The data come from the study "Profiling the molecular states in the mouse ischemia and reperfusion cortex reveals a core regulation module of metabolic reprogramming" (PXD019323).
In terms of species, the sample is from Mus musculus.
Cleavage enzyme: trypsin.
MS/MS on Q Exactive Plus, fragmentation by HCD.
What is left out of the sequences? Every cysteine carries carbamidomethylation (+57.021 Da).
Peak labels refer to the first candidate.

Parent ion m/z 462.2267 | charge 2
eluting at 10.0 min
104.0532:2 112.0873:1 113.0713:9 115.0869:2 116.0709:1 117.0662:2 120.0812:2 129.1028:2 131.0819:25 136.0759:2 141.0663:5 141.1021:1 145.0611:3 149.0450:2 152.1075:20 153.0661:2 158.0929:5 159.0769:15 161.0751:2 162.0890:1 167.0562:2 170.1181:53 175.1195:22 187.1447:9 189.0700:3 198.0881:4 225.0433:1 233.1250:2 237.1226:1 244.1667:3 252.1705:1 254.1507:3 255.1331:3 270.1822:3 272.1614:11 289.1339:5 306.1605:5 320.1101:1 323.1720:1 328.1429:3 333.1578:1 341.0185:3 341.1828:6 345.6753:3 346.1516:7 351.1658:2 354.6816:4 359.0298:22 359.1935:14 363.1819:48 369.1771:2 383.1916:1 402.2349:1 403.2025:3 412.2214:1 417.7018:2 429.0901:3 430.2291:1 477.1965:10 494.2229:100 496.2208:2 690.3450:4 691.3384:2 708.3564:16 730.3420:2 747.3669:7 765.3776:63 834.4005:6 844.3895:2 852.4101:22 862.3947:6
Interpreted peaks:
m/z 175.12: y1
m/z 306.16: y2
m/z 363.18: y3
m/z 494.22: y4
m/z 708.36: y5
m/z 354.68: y5++
m/z 765.38: y6
m/z 383.19: y6++
m/z 852.41: y7
m/z 159.08: b2
m/z 430.23: b4
m/z 158.09: y1-NH3
m/z 289.13: y2-NH3
m/z 346.15: y3-NH3
m/z 477.20: y4-NH3
m/z 834.40: y7-H2O
m/z 417.70: y7-H2O++
m/z 141.07: b2-H2O
m/z 198.09: b3-H2O
m/z 412.22: b4-H2O
m/z 131.08: a2
m/z 402.23: a4
m/z 117.07: int SG-CO
m/z 145.06: int SG
m/z 161.08: int MG-CO
m/z 189.07: int MG
m/z 244.17: int GK(+86.04)-CO
m/z 272.16: int GK(+86.04)
m/z 320.11: int MGM
m/z 341.18: int SGK(+86.04)-H2O
m/z 359.19: int SGK(+86.04)
m/z 403.20: int GK(+86.04)M
m/z 104.05: Imm-M
m/z 112.09: Imm-R-NH3
Leading candidate: ASGK(+86.04)MGMR
Certainty: 90%
Next best: none close
PTMs: hydroxyisobutyrylation on K4 | Monoisotopic mass: 922.4365 Da | Error: +2.6 ppm | Share of listed intensity explained: 70% | Bonds covered: 7 of 7 | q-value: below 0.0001 | Protein match: Excitatory amino acid transporter 1 (Slc1a3, P56564) | Position in protein: 115-122 | Protein's organism: Mus musculus | Precursor neutral mass: 922.439 Da | Order taken from the database: none